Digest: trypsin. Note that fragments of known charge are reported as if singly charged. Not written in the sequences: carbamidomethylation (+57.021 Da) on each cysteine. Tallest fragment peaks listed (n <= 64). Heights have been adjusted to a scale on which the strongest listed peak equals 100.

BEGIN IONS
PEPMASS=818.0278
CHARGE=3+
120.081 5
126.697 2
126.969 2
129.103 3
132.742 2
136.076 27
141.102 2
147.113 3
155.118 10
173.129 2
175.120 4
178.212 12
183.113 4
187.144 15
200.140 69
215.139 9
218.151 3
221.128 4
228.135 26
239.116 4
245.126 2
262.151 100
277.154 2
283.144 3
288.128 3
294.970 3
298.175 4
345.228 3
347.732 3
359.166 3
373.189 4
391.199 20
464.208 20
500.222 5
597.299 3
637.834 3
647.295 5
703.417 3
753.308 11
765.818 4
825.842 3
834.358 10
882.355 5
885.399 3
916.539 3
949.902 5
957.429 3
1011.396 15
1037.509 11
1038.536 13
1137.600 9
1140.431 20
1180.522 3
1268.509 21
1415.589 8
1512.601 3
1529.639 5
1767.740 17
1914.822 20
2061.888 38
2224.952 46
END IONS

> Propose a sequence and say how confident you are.
NLYFFTHNFKEEESSDSN[+0.9840]SR (confidence 99%)

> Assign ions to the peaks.
y1 at 175.120; y2 at 262.151; y4 at 464.208; y7 at 753.308; y8 at 882.355; y9 at 1011.396; y10 at 1140.431; y11 at 1268.509; y12 at 1415.589; y13 at 1529.639; y15 at 1767.740; y16 at 1914.822; y17 at 2061.888; y18 at 2224.952; b2 at 228.135; b3 at 391.199; y2-NH3 at 245.126; y3-H2O at 359.166; y13-NH3 at 1512.601; b3-H2O at 373.189; b14-NH3^2 at 885.399; a2 at 200.140; internal-TH at 239.116; internal-LY at 277.154; imm(F) at 120.081; imm(Y) at 136.076